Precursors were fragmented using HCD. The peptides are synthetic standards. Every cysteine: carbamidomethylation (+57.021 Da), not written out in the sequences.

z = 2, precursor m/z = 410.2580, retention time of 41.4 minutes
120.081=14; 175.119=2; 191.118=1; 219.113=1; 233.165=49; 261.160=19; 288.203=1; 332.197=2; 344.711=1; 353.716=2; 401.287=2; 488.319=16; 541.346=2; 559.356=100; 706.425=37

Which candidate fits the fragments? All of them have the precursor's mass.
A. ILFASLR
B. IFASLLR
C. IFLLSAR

B: IFASLLR.

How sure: almost certain
Fragment assignments:
* 175.119 = y1
* 288.203 = y2
* 401.287 = y3
* 488.319 = y4
* 559.356 = y5
* 706.425 = y6
* 353.716 = y6 2+
* 261.160 = b2
* 332.197 = b3
* 541.346 = y5-H2O
* 344.711 = y6-H2O 2+
* 233.165 = a2
* 191.118 = FA-CO internal
* 219.113 = FA internal
* 120.081 = F immonium